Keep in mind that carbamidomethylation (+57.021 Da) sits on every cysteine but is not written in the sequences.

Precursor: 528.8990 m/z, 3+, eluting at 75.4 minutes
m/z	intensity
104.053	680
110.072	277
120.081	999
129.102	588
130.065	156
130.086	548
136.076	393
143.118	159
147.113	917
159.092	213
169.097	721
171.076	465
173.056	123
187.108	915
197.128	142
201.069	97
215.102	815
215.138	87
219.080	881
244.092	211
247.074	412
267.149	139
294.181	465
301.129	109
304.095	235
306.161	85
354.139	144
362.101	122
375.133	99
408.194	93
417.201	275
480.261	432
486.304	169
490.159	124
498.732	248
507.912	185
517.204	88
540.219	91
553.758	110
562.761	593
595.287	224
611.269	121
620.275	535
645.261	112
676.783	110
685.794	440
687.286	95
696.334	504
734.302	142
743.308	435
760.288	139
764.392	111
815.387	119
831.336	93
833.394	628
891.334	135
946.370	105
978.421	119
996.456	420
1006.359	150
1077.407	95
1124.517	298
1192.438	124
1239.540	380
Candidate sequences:
#1 VDMDGAYHTDWFK: firm, 99%
PTMs: none
Molecular formula: C72H97N17O22S
Monoisotopic mass: 1583.6715 Da
Precursor mass error: +2.3 ppm
Intensity explained: 80%
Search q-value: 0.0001
Measured neutral mass: 1583.675 Da
Residues the ladder does not order: G5-A6
Peak labels:
120.081  imm. F
147.113  y1
187.108  a2
219.080  DM-CO internal
215.102  b2
104.053  imm. M
833.394  y6
562.761  y9^2
129.102  y1-H2O
130.086  y1-NH3
620.275  y10^2
696.334  y5
294.181  y2
685.794  y11^2
743.308  y12^2
480.261  y3
996.456  y7
247.074  DM internal
136.076  imm. Y
1239.540  y10
1124.517  y9
110.072  imm. H
417.201  y6^2
498.732  y7^2
304.095  MDG internal
595.287  y4
159.092  imm. W
244.092  DGA internal
354.139  HTD internal
734.302  y12-H2O^2
173.056  DG internal
362.101  DMD internal
611.269  y10-H2O^2
815.387  y6-H2O
553.758  y9-H2O^2
676.783  y11-H2O^2
301.129  YH internal
375.133  MDGA internal
408.194  y6-H2O^2
540.219  HTDW internal
517.204  YHTD internal

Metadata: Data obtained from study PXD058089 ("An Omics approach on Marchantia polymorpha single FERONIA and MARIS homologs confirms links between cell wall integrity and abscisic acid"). Origin (species): Marchantia polymorpha. The sample: run type: fraction series; material: thallus with rhizoids; pooled conditions: Tak-1, Tak-2, Mpfer-1, Mpmri-1; extract: strong cation exchange fractionation; fraction: SCX fraction 7. Digestion of the proteins employed trypsin. Precursors were fragmented using HCD; instrument: Q Exactive Plus.